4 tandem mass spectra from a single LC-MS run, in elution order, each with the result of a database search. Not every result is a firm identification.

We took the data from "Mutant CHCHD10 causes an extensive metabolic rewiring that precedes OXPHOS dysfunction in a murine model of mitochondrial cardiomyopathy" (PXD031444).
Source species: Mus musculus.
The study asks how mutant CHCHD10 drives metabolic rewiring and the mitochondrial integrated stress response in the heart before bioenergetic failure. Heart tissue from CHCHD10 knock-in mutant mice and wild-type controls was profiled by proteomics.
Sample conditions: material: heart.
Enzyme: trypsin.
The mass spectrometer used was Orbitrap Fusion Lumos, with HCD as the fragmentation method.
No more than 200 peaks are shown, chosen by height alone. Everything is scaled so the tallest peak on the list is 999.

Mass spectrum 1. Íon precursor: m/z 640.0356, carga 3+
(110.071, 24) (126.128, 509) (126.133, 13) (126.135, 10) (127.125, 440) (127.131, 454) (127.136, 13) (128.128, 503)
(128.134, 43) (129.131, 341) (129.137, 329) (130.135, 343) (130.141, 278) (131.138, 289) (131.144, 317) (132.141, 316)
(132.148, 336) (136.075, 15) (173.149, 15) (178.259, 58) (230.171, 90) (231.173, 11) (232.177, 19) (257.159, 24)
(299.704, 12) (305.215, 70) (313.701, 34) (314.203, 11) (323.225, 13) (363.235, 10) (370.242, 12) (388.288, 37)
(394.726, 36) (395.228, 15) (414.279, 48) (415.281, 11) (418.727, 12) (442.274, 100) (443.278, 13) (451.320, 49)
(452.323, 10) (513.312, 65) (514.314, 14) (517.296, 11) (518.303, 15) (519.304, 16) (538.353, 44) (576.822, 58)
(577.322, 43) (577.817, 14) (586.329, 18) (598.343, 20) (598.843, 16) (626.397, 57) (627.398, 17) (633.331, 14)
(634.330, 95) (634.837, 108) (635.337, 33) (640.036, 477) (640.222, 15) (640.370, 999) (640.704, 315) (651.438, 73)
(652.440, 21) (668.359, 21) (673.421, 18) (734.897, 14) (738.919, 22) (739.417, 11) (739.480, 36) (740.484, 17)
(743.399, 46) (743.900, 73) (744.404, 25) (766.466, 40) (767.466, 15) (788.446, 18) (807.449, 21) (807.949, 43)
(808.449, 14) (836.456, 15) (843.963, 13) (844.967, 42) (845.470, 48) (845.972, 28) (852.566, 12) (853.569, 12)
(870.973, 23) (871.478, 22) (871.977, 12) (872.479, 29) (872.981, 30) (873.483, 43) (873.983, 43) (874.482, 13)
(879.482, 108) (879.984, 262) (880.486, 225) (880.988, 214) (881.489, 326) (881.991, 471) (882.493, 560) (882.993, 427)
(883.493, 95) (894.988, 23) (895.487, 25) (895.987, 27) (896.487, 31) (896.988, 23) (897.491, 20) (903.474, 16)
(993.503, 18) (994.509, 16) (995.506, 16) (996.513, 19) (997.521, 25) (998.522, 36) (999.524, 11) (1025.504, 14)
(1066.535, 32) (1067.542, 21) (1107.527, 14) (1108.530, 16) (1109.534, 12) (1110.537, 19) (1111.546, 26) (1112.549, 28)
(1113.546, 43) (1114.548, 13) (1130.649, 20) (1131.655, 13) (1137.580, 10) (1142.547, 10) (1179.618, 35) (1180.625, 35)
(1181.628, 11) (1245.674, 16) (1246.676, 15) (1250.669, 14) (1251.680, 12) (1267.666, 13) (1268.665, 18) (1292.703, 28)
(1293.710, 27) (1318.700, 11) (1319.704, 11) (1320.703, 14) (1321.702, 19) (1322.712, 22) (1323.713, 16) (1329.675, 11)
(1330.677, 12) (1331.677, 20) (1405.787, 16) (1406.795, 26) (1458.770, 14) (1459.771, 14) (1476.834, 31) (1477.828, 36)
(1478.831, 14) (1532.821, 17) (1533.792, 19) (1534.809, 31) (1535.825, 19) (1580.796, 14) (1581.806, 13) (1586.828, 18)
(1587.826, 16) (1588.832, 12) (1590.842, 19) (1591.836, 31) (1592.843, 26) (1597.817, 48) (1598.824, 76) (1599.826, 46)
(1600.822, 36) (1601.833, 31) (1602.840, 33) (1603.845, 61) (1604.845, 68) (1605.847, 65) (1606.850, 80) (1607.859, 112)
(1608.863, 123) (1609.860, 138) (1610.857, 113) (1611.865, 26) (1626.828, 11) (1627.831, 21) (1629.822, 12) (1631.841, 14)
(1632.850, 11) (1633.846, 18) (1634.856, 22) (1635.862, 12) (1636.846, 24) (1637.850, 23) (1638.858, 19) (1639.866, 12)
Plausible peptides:
  (tmtpro)-HALIIYDDLSK(tmtpro) + a sodium ion in place of a proton (+21.982 Da) (site open) (90%)
Precursor neutral mass: 1917.085 Da
Assignments: 640.370 parent+++ iso1, 126.128 reporter, 128.128 reporter, 640.036 parent+++, 127.131 reporter, 127.125 reporter, 130.135 reporter, 129.131 reporter, 132.148 reporter, 129.137 reporter, 131.144 reporter, 132.141 reporter, 640.704 parent+++ iso2, 131.138 reporter, 130.141 reporter, 634.837 b8++ iso1, 442.274 b1+, 634.330 b8++, 651.438 y3+, 305.215 whole tag, 513.312 b2+, 626.397 b3+, 451.320 y1+, 414.279 a1+, 538.353 y2+, 128.134 reporter, 1477.828 y10+ iso1, 394.726 y4++, 739.480 b4+, 1180.625 y7+ iso1, 1179.618 y7+, 313.701 b3++, 635.337 b8++ iso2, 1066.535 y6+, 1476.834 y10+, 1292.703 y8+, 1293.710 y8+ iso1, 1406.795 y9+ iso1, 257.159 b2++, 110.071 Imm-H, 738.919 y10++, 1067.542 y6+ iso1, 652.440 y3+ iso1, 1130.649 b7+, 1268.665 b8+ iso1, 788.446 y4+, 740.484 b4+ iso1, 627.398 b3+ iso1, 903.474 y5+, 1405.787 y9+, 395.228 y4++ iso1, 136.075 Imm-Y, 514.314 b2+ iso1, 1478.831 y10+ iso2, 127.136 reporter, 1131.655 b7+ iso1, 126.133 reporter, 1267.666 b8+, 443.278 b1+ iso1, 852.566 b5+, 370.242 b4++, 853.569 b5+ iso1, 415.281 a1+ iso1, 739.417 y10++ iso1, 1181.628 y7+ iso2, 314.203 b3++ iso1, 452.323 y1+ iso1, 126.135 reporter

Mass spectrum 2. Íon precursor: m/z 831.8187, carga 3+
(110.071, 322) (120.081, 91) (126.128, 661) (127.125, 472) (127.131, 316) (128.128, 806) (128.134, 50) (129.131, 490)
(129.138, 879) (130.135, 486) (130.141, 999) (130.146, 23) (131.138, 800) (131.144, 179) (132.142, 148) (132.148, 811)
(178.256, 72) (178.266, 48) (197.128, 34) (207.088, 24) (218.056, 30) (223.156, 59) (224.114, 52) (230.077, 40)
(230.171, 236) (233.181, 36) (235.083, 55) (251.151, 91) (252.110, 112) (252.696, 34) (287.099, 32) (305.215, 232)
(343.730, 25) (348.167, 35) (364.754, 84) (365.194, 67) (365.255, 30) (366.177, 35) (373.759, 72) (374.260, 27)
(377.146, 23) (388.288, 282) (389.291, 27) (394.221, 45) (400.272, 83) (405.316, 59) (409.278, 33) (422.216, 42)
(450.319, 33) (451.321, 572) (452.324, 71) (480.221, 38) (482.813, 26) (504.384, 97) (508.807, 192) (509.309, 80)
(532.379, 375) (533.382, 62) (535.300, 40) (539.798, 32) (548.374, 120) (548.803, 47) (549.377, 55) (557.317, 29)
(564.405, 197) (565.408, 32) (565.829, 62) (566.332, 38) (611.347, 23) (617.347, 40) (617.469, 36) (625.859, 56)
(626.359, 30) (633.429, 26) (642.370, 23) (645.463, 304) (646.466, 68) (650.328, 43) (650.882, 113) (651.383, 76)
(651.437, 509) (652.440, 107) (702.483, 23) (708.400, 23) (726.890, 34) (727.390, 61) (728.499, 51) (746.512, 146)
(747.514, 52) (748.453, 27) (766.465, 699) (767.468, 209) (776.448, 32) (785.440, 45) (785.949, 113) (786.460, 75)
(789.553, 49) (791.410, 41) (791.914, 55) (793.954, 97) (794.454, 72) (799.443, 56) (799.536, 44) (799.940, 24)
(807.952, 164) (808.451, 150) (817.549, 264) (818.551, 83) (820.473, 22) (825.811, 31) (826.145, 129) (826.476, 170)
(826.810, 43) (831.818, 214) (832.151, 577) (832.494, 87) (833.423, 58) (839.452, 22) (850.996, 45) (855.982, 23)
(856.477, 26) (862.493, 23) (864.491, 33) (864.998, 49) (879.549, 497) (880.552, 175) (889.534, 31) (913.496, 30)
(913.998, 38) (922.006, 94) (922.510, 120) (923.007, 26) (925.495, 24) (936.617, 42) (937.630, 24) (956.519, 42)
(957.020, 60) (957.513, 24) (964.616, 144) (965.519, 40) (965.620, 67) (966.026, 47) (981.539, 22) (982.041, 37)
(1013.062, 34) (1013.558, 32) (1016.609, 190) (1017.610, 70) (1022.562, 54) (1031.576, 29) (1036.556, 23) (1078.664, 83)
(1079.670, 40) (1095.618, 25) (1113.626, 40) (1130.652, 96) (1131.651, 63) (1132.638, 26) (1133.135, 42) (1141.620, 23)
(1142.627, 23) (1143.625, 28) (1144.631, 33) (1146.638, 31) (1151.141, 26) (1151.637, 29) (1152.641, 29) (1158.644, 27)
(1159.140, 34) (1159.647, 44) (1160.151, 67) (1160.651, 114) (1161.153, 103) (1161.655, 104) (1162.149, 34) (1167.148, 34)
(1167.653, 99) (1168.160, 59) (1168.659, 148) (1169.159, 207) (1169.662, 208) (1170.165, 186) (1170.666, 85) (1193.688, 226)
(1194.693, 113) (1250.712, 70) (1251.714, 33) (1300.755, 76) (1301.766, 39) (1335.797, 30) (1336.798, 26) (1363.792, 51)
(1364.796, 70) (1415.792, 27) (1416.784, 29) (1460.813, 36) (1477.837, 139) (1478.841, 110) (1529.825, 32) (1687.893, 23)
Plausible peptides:
  K(tmtpro)VITAFNDGLNHLDSLK(tmtpro) (85%)
  (tmtpro)-KVITAFNDGLNHLDSLK(tmtpro) (15%)
The fragments leave the site open.
PTMs: a TMTpro tag on K1 and a TMTpro tag on K17; Molecular formula: C100[13C]14H187N25[15N]4O32; Precursor neutral mass: 2492.434 Da
Assignments (first sequence): 130.141 reporter, 129.138 reporter, 132.148 reporter, 128.128 reporter, 131.138 reporter, 766.465 y4+, 126.128 reporter, 832.151 parent+++ iso1, 451.321 y1+, 651.437 y3+, 879.549 y5+, 129.131 reporter, 130.135 reporter, 127.125 reporter, 532.379 b2+, 110.071 Imm-H, 127.131 reporter, 645.463 b3+, 817.549 b5+, 305.215 whole tag, 1193.688 b8+, 831.818 parent+++, 767.468 y4+ iso1, 564.405 y2+, 508.807 y6++, 1016.609 y6+, 131.144 reporter, 880.552 y5+ iso1, 826.476 parent-NH3+++ iso1, 807.952 b12++, 808.451 b12++ iso1, 132.142 reporter, 746.512 b4+, 964.616 b6+, 1477.837 b11+, 826.145 parent-NH3+++, 922.510 b14++ iso1, 1194.693 b8+ iso1, 650.882 y9++, 252.110 int(NH), 1478.841 b11+ iso1, 652.440 y3+ iso1, 504.384 a2+, 1130.652 y7+, 922.006 b14++, 251.151 int(HL), 120.081 Imm-F, 832.494 parent+++ iso2, 364.754 b4-H2O++, 818.551 b5+ iso1, 400.272 b5-H2O++, 1078.664 b7+, 509.309 y6++ iso1, 1300.755 y9+, 651.383 y9++ iso1, 373.759 b4++, 452.324 y1+ iso1, 1017.610 y6+ iso1, 1250.712 b9+, 1364.796 b10+ iso1, 646.466 b3+ iso1, 965.620 b6+ iso1, 365.194 int(LNH), 1131.651 y7+ iso1, 533.382 b2+ iso1, 565.829 y7++, 957.020 b15-H2O++ iso1, 223.156 int(HL-CO), 405.316 a1+, 799.443 b12-NH3++, 625.859 b9++, 1022.562 y16-NH3++, 747.514 b4+ iso1, 224.114 int(NH-CO), 1363.792 b10+, 728.499 b4-H2O+, 128.134 reporter, 864.998 b13++ iso1, 789.553 a5+, 966.026 b15++ iso1, 799.536 b5-H2O+, 826.810 parent-NH3+++ iso2, 956.519 b15-H2O++, 422.216 int(GLNH), 936.617 a6+, 1113.626 y7-NH3+, 1079.670 b7+ iso1, 965.519 b15++, 230.077 int(ND), 617.347 b9-NH3++, 1301.766 y9+ iso1, 913.998 b14-NH3++ iso1, 480.221 int(NHLD), 566.332 y7++ iso1, 982.041 y15++ iso1, 1460.813 b11-NH3+, 617.469 a3+, 366.177 int(HLD), 1013.062 b16-H2O++, 1251.714 b9+ iso1, 409.278 b5++, 864.491 b13++, 287.099 int(NDG), 565.408 y2+ iso1, 1013.558 b16-H2O++ iso1, 1529.825 y11+, 825.811 parent-H2O+++, 913.496 b14-NH3++, 365.255 b4-H2O++ iso1, 1335.797 a10+, 626.359 b9++ iso1, 1416.784 y10+ iso1, 557.317 y7-NH3++, 1415.792 y10+, 748.453 y4-H2O+, 374.260 b4++ iso1, 1336.798 a10+ iso1, 633.429 y3-H2O+, 482.813 b6++, 923.007 b14++ iso2, 856.477 b13-NH3++ iso1, 957.513 b15-H2O++ iso2, 799.940 b12-NH3++ iso1, 642.370 y9-NH3++, 855.982 b13-NH3++, 130.146 reporter, 377.146 int(FND), 708.400 y10++, 981.539 y15++

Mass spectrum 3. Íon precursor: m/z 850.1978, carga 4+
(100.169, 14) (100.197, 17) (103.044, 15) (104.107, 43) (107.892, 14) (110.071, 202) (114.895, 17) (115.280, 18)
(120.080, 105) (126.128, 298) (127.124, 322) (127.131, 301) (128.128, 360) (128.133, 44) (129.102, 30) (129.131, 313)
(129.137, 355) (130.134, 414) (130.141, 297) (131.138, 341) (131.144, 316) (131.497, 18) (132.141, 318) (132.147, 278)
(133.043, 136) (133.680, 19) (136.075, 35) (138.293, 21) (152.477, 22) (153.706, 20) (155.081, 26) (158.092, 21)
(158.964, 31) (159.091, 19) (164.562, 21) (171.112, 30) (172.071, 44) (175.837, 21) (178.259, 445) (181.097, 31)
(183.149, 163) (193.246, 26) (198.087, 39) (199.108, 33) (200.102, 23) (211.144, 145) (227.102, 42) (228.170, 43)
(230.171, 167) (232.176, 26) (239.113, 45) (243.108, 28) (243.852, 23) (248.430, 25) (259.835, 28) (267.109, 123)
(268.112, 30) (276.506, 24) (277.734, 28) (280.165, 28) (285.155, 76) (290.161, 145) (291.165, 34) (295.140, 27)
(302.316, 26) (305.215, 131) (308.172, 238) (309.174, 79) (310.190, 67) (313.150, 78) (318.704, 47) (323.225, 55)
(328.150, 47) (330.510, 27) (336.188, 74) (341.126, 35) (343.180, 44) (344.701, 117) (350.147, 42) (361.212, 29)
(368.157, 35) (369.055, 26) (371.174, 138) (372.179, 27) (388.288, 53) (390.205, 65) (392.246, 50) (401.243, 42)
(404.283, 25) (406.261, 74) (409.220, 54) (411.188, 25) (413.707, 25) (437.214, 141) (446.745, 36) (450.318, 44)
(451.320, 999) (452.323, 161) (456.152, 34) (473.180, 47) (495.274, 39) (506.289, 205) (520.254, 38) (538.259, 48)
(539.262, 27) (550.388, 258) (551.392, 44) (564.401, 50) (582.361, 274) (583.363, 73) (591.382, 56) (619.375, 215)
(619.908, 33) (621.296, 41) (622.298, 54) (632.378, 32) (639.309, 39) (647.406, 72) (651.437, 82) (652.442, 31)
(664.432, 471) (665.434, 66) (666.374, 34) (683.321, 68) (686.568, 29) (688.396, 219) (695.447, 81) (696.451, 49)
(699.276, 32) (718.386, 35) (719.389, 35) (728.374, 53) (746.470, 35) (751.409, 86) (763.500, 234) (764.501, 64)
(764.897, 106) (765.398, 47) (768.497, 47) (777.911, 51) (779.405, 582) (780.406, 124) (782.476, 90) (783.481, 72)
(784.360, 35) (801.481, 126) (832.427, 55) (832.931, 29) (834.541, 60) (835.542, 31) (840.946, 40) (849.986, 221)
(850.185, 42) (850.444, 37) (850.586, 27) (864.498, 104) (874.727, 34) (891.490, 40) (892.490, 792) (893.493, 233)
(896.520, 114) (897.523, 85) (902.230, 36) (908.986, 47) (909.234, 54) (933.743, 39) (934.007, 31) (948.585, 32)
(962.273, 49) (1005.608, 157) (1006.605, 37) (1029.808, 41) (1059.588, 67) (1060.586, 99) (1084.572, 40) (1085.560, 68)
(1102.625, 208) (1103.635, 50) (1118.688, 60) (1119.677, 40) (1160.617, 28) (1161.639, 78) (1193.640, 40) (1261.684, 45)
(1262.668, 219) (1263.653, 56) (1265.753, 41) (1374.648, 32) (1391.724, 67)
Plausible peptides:
  (tmtpro)-SNLC(cam)LPIC(cam)PTN(deam)PETTEFLGNAVNVK(tmtpro) (80%)
  (tmtpro)-SNLC(cam)LPIC(cam)PTNPETTEFLGNAVNVK(tmtpro) as its M+1 isotope (10%)
The 1 Da shift has two readings: isotope or deamidation.
From protein: Lymphocyte antigen 6 family member G2 (Ly6g2, A0A087WQT1); Precursor neutral mass: 3396.762 Da
Assignments (first sequence): 451.320 y1+, 892.490 b5+, 779.405 b4+, 664.432 y3+, 130.134 reporter, 128.128 reporter, 129.137 reporter, 131.138 reporter, 127.124 reporter, 132.141 reporter, 131.144 reporter, 129.131 reporter, 127.131 reporter, 126.128 reporter, 130.141 reporter, 132.147 reporter, 550.388 y2+, 763.500 y4+, 893.493 b5+ iso1, 619.375 b3+, 1102.625 b7+, 506.289 b2+, 183.149 int(LP-CO), 452.323 y1+ iso1, 1005.608 y7+, 211.144 int(LP), 371.174 int(C(cam)LP), 133.043 Imm-C(cam), 305.215 whole tag, 780.406 b4+ iso1, 120.080 Imm-F, 864.498 a5+, 751.409 a4+, 285.155 int(LGN), 647.406 y3-NH3+, 665.434 y3+ iso1, 390.205 int(EFL), 764.501 y4+ iso1, 834.541 y5+, 1118.688 y8+, 591.382 a3+, 1103.635 b7+ iso1, 392.246 b1+, 328.150 int(PET), 551.392 y2+ iso1, 128.133 reporter, 172.071 int(GN), 227.102 int(PE), 1265.753 y9+, 1006.605 y7+ iso1, 746.470 y4-NH3+, 199.108 int(PT), 948.585 y6+, 835.542 y5+ iso1, 181.097 int(PT-H2O), 171.112 int(LG), 243.108 int(GNA), 372.179 int(C(cam)LP) iso1, 411.188 int(PTN(deam)P)

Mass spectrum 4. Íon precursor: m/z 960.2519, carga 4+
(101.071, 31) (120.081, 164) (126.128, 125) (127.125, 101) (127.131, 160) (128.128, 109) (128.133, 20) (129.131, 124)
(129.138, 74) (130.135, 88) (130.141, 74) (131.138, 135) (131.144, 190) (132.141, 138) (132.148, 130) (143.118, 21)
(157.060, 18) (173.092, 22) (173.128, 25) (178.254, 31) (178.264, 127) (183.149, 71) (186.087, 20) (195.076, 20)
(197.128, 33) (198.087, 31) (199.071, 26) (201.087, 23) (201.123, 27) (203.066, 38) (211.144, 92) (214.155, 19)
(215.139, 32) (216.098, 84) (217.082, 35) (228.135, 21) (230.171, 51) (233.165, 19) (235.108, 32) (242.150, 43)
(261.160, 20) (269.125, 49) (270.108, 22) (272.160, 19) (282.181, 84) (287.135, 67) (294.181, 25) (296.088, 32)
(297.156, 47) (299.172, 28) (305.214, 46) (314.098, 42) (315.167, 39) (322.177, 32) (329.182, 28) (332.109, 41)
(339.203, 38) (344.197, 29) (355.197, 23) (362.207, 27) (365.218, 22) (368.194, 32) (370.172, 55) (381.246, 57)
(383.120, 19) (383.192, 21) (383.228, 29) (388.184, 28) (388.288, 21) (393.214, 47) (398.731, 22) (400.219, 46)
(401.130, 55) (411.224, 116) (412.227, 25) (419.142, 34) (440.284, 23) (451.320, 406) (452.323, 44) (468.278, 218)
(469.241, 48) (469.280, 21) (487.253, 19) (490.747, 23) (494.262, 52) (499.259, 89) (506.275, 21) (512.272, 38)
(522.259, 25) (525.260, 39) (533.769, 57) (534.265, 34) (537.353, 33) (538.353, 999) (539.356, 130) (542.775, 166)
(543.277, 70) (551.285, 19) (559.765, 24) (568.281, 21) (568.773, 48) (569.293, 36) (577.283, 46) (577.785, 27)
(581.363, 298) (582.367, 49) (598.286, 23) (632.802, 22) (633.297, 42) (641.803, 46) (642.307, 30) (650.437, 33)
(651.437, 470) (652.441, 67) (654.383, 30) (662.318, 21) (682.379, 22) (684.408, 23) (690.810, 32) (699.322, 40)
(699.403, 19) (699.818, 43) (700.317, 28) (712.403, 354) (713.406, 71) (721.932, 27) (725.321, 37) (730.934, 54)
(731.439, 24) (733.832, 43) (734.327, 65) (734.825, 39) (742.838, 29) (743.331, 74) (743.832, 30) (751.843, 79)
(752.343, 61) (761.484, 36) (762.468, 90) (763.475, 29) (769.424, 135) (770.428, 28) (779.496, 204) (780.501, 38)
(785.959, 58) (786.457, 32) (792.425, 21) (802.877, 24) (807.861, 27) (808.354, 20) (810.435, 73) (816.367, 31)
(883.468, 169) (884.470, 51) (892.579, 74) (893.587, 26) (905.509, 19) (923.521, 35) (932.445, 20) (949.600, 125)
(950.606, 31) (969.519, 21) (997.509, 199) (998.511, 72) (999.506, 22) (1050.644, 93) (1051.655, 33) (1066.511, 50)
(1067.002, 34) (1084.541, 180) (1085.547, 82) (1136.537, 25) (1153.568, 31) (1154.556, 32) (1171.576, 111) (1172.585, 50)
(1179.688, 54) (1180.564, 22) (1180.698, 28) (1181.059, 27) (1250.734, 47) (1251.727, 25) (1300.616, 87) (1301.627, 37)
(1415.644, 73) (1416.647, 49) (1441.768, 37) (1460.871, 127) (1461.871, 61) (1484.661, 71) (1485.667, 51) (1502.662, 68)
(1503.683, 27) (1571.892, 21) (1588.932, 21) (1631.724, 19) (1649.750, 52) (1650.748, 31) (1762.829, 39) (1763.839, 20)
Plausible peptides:
  (tmtpro)-YLMGNNSSEDSFLTANTVQPLAETGLQLSK(tmtpro) as its M+1 isotope (50%)
  (tmtpro)-YLMGNNSSEDSFLTAN(deam)TVQPLAETGLQLSK(tmtpro) (40%)
  (tmtpro)-YLMGNNSSEDSFLTANTVQ(deam)PLAETGLQLSK(tmtpro) (10%)
The 1 Da shift has two readings: isotope or deamidation.
From protein: Acyl-CoA dehydrogenase family member 11 (Acad11, Q80XL6); Precursor neutral mass: 3836.978 Da (M+1 peak)
Assignments (first sequence): 538.353 y2+, 651.437 y3+, 451.320 y1+, 712.403 b3+, 581.363 b2+, 468.278 b1+, 779.496 y4+, 997.509 b6+, 131.144 reporter, 1084.541 b7+, 883.468 b5+, 120.081 Imm-F, 127.131 reporter, 132.141 reporter, 131.138 reporter, 769.424 b4+, 132.148 reporter, 539.356 y2+ iso1, 1460.871 y11+, 949.600 y6+, 126.128 reporter, 129.131 reporter, 411.224 int(PLAE), 1171.576 b8+, 128.128 reporter, 127.125 reporter, 1050.644 y7+, 211.144 int(PL), 762.468 y4-NH3+, 130.135 reporter, 1300.616 b9+, 216.098 int(NT), 282.181 int(PLA), 1085.547 b7+ iso1, 892.579 y5+, 130.141 reporter, 129.138 reporter, 1415.644 b10+, 998.511 b6+ iso1, 713.406 b3+ iso1, 1484.661 b11-H2O+, 183.149 int(PL-CO), 287.135 int(TAN), 652.441 y3+ iso1, 1461.871 y11+ iso1, 785.959 y12-H2O++, 381.246 y4-H2O++, 730.934 y11++, 1179.688 y8+, 1649.750 b12+, 884.470 b5+ iso1, 1485.667 b11-H2O+ iso1, 1172.585 b8+ iso1, 269.125 int(TAN-H2O), 1416.647 b10+ iso1, 582.367 b2+ iso1, 297.156 int(NTV-H2O), 1250.734 y9+, 305.214 whole tag, 400.219 int(LTAN), 452.323 y1+ iso1, 242.150 int(LQ), 314.098 int(SED-H2O), 332.109 int(SED), 1762.829 b13+, 315.167 int(NTV), 339.203 int(QPL), 203.066 int(DS), 512.272 int(PLAET), 780.501 y4+ iso1, 1301.627 b9+ iso1, 569.293 int(PLAETG), 761.484 y4-H2O+, 217.082 int(SE), 419.142 int(SSED), 197.128 int(LT-H2O), 1051.655 y7+ iso1, 235.108 int(SF), 215.139 int(LT), 786.457 y12-H2O++ iso1, 1154.556 b8-NH3+, 1153.568 b8-H2O+, 950.606 y6+ iso1, 101.071 Imm-Q, 1650.748 b12+ iso1, 198.087 int(NT-H2O), 763.475 y4-NH3+ iso1, 344.197 int(FLT-H2O), 299.172 int(GLQ), 770.428 b4+ iso1, 329.182 int(TVQ), 388.184 int(TANT), 1180.698 y8+ iso1, 362.207 int(FLT), 721.932 y11-H2O++, 201.123 int(TV), 893.587 y5+ iso1, 199.071 int(SE-H2O), 1251.727 y9+ iso1, 173.128 int(TV-CO), 412.227 int(PLAE) iso1, 731.439 y11++ iso1, 440.284 a1+, 684.408 a3+, 201.087 int(AE), 999.506 b6+ iso2, 173.092 int(TA), 1571.892 y12-NH3+, 1588.932 y12+, 228.135 int(VQ), 969.519 a6+, 469.280 b1+ iso1, 186.087 int(AN), 261.160 int(FL), 128.133 reporter, 1763.839 b13+ iso1, 1631.724 b12-H2O+, 272.160 int(TGL), 214.155 int(LQ-CO), 233.165 int(FL-CO)